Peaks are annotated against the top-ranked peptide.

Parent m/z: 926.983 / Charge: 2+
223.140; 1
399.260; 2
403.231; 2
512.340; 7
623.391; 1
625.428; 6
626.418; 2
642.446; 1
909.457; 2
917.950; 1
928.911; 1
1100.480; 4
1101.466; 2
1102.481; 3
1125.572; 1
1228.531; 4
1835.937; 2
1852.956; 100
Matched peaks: [(403.23, "y3"), (1100.48, "y9"), (1228.53, "y10"), (399.26, "b4"), (512.34, "b5"), (625.43, "b6"), (1852.96, "parent")]
Peptide matches: {"ATLLLIQPHC[Carbamidomethyl]TSDLDR": "fairly high, 90%"}
Mods: carbamidomethylation on C10
Protein match: Angiotensinogen (Agt, P11859)
Position in protein: 331-346
Order not fixed by the main ion series: A1-L4, P8-D13, L14-R16

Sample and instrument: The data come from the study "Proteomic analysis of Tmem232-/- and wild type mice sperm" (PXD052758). Sample: Mus musculus. Experimental condition: material: sperm from caudal epididymis; time: 8 weeks old; multiplexed genotypes: Tmem232 knockout and wild type. The digestion used trypsin. Which instrument? timsTOF Pro. Peaks come from MaxQuant's processed lists, in which most multiply charged fragments are given as 1+.